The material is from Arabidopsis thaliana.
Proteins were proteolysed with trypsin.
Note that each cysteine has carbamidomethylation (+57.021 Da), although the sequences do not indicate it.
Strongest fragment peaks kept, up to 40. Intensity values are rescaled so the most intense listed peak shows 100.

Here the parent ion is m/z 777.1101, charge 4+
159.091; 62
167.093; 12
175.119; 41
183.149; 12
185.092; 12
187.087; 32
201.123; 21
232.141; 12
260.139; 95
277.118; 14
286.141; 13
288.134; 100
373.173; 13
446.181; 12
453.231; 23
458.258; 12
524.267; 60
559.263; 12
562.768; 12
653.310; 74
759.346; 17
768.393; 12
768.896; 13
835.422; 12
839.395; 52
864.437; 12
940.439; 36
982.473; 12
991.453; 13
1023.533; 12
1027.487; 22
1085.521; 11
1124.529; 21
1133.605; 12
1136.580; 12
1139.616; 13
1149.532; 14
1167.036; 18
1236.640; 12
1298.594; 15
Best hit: TWLGDSIYSSFHHYLSSPSTWEAFMR
P(correct): 0.90
Molecular formula: C144H197N35O41S | Calculated monoisotopic mass: 3104.4127 Da | Mass error: -0.4 ppm | Backbone bonds with an ion: 11 of 25 | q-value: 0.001 | Observed mass: 3104.411 Da | Residues whose order the peaks leave open: T1-W2, L3-I7, Y8-L15, F24-M25
Assignments:
- 175.119: y1
- 453.231: y3
- 524.267: y4
- 653.310: y5
- 839.395: y6
- 940.439: y7
- 1027.487: y8
- 1124.529: y9
- 562.768: y9++
- 1298.594: y11
- 1167.036: y19++
- 288.134: b2
- 991.453: b17++
- 982.473: b17-H2O++
- 260.139: a2
- 185.092: int. SP
- 201.123: int. SI
- 286.141: int. LGD
- 373.173: int. LGDS
- 159.091: imm. W